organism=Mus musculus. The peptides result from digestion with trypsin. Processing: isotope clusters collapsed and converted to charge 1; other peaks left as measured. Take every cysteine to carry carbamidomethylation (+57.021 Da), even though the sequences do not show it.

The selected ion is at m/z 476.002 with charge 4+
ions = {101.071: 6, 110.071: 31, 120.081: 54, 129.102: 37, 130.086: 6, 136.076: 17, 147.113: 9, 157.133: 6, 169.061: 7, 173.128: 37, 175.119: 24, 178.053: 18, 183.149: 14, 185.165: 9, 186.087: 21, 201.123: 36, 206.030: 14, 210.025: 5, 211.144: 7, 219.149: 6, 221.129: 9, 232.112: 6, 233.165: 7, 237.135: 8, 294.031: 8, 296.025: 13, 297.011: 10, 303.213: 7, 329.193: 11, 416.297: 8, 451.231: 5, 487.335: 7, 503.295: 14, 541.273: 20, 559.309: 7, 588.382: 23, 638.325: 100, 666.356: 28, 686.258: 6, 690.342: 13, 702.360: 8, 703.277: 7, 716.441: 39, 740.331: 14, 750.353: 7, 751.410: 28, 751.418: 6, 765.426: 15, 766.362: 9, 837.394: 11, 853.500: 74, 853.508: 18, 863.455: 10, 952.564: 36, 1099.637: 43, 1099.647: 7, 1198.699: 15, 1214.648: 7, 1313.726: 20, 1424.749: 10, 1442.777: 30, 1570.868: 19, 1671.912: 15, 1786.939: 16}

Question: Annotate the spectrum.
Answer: 175.12 [y1 +R]; 303.21 [y2 +K]; 416.30 [y3 +I]; 487.34 [y4 +A]; 588.38 [y5 +T]; 716.44 [y6 +Q]; 853.50 [y7 +H]; 952.56 [y8 +V]; 1099.64 [y9 +F]; 1198.70 [y10 +V]; 1313.73 [y11 +D]; 1442.78 [y12 +E]; 1570.87 [y13 +K]; 1671.91 [y14 +T]; 1786.94 [y15 +D]; 1424.75 [y12-H2O]; 686.26 [b6-NH3]; 237.14 [VH internal]; 101.07 [immonium Q]; 110.07 [immonium H]; 120.08 [immonium F]

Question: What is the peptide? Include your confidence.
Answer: NDTKEDVFVHQTAIKR
Match confidence: firm

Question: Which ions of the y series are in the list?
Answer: y1, y2, y3, y4, y5, y6, y7, y8, y9, y10, y11, y12, y13, y14 and y15.

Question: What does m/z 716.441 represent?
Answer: m/z 716.441 is y6: the last 6 residues (QTAIKR), charge 1+.

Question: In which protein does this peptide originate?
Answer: Y-box-binding protein 2 (Ybx2, Q9Z2C8), residues 115 to 130.